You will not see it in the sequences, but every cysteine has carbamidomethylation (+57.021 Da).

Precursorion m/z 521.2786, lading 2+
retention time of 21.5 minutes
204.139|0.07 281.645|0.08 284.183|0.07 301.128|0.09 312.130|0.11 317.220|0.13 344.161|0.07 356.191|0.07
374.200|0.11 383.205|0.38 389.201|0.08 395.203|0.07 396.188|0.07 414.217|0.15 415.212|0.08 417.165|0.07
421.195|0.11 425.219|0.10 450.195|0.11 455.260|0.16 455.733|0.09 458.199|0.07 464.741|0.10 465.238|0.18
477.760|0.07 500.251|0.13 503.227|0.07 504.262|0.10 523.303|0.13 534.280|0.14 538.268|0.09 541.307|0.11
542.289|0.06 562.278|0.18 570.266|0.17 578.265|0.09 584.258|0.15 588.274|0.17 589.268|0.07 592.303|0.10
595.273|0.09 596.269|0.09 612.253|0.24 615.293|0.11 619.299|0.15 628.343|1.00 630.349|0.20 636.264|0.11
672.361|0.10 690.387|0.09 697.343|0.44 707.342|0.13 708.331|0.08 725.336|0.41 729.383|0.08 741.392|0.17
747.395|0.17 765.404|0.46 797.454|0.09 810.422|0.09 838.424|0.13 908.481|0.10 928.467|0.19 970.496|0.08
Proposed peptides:
1) IYHSSHIGK (high)
Mods: none
Formula: C47H72N14O13
Calculated mass: 1040.5403 Da
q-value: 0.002
Termini: one end was not made by the enzyme
Order not shown by the fragments: S5-H6, G8-K9
Peaks accounted for: 312.13: int. HSS, 317.22: y3+, 374.20: y7-H2O++, 383.21: y7++, 395.20: int. SHIG, 414.22: b3+, 425.22: int. SSHI, 455.73: y8-H2O++, 464.74: y8++, 523.30: y5-H2O+, 541.31: y5+, 570.27: b5-H2O+, 628.34: y6+, 697.34: a6+, 725.34: b6+, 747.40: y7-H2O+, 765.40: y7+, 838.42: b7+, 928.47: y8+

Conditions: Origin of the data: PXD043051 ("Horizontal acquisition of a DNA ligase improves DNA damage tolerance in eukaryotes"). The biological source of the sample is Adineta vaga. Sample details: material: whole animal soluble protein extract. The proteins underwent trypsin digestion. Instrument | timsTOF Pro.